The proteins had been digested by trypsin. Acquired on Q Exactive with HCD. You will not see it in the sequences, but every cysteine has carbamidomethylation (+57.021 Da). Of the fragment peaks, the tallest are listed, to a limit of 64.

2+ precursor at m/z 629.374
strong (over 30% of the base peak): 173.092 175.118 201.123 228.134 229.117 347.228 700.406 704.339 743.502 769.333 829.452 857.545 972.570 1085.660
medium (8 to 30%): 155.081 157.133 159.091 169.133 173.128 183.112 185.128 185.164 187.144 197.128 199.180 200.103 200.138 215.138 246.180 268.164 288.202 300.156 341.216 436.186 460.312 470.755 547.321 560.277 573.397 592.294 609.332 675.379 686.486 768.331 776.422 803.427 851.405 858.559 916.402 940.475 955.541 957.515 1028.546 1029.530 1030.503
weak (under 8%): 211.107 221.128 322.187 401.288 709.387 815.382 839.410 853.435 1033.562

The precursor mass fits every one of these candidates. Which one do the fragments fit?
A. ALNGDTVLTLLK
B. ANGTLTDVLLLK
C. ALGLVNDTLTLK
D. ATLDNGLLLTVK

It's D: ATLDNGLLLTVK. b and y ions that find a matching peak: 2 for A, 0 for B, 1 for C and 10 for D.

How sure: confident
Ion assignments: y2 at 246.180 | y3 at 347.228 | y4 at 460.312 | y5 at 573.397 | y6 at 686.486 | y7 at 743.502 | y8 at 857.545 | y9 at 972.570 | y10 at 1085.660 | b2 at 173.092 | y9-17 at 955.541 | b2-18 at 155.081 | b3-18 at 268.164
Looks chimeric with: VQQANYFGSLTQASTIR, 3+, precursor 628.66. Ions: y1 at 175.118 | b2 at 228.134 | y2 at 288.202 | y5 at 547.321 | y6 at 675.379 | b6 at 704.339 | y7 at 776.422 | b7 at 851.405 | y10 at 1033.562